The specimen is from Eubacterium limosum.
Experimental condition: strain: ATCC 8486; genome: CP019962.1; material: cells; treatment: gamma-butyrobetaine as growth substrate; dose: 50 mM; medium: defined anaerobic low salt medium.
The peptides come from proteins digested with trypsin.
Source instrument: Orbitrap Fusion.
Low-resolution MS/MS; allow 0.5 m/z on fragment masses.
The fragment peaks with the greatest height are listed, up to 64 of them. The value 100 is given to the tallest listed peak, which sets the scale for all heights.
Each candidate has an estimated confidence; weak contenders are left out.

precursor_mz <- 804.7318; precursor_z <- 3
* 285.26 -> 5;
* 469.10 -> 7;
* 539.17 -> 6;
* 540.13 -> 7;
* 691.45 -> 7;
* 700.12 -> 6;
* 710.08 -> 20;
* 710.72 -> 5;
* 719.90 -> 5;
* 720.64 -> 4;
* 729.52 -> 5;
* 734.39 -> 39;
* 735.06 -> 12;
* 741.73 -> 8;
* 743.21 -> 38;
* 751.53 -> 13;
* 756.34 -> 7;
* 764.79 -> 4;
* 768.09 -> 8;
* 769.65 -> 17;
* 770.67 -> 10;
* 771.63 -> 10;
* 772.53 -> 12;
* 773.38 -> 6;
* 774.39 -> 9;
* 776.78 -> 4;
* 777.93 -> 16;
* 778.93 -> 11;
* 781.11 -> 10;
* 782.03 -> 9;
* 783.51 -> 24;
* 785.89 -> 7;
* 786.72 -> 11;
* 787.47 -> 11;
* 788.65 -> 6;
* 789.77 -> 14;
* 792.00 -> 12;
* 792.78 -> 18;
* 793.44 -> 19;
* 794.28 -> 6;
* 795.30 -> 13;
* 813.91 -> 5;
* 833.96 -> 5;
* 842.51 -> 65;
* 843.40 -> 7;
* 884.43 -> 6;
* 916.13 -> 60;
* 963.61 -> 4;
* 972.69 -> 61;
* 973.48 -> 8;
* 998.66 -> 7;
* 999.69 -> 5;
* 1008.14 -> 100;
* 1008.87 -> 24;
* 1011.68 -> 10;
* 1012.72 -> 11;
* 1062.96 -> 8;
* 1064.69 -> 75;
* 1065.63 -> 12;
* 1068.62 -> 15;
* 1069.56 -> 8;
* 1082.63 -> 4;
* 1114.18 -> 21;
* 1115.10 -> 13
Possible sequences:
1) GQVIALM(ox)GSTGNSTGPHSHFEIR (firm)
Mods: oxidation on M7
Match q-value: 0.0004
Neutral mass: 2411.174 Da
Order taken from the database: G1-Q2, S9-T10, N12-F20, I22-R23
Assignments: 285.26: b3, 469.10: b5, 691.45: y12²⁺, 710.08: y20³⁺, 719.90: y13²⁺, 729.52: b7, 743.21: y21³⁺, 813.91: y15²⁺, 842.51: y16²⁺, 916.13: y17²⁺, 972.69: y18²⁺, 998.66: b20²⁺, 1008.14: y19²⁺, 1062.96: b21²⁺, 1064.69: y20²⁺, 1114.18: y21²⁺